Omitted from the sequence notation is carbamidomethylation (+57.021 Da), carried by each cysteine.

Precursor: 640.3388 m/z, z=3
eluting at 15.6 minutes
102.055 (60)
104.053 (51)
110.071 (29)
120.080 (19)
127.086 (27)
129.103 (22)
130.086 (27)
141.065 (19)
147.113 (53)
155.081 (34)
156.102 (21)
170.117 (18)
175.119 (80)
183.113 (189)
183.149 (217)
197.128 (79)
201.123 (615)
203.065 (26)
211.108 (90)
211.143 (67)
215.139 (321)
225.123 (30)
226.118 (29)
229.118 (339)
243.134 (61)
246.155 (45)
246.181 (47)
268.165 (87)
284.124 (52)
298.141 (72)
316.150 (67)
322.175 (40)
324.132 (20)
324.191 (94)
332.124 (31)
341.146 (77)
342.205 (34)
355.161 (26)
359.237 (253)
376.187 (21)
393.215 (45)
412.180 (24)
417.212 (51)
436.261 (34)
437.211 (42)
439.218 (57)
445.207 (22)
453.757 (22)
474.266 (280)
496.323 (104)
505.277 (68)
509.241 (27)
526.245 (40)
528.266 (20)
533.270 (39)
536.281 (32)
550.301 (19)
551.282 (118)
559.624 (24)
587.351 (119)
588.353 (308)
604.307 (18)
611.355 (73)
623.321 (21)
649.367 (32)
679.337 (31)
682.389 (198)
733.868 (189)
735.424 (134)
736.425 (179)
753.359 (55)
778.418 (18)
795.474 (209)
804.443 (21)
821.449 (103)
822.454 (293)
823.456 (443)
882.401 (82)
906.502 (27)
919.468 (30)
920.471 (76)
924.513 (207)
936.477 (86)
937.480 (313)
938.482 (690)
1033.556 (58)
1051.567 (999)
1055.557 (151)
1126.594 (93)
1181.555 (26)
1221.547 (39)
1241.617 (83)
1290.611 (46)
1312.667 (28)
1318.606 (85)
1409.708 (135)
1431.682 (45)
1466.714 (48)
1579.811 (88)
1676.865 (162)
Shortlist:
  ELPLGPADAMELADHLVK (0.99)
Mods: none
Formula: C85H139N21O27S
Monoisotopic mass: 1917.9870 Da
Precursor mass error: +3.9 ppm
Share of listed intensity explained: 28%
Residues whose order the peaks leave open: E1-L2, H15-L16
What each peak is: a2 215.139, y7 795.474, y8 924.513, y6 682.389, y14(2+) 733.868, y16 1676.865, y9 1055.557, y13 1409.708, internal-PLGPAD 551.282, y4 496.323, y10 1126.594, y15 1579.811, internal-PLG 268.165, y11 1241.617, internal-GPAD 341.146, y5 611.355, b2 243.134, a1 102.055, y1 147.113, internal-PAD 284.124, immonium M 104.053, y2 246.181, internal-LADH 437.211, b3-H2O 322.175, internal-AME 332.124, b2-H2O 225.123, immonium H 110.071, internal-GPA 226.118, y12 1312.667, y1-NH3 130.086, y8-H2O 906.502, internal-PADA 355.161, y16(3+) 559.624, y1-H2O 129.103, y8-H2O(2+) 453.757, internal-ADH 324.132

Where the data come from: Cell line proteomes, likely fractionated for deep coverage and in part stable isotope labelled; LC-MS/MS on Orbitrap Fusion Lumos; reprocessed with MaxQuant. Protease: trypsin. Recorded on Orbitrap Fusion Lumos.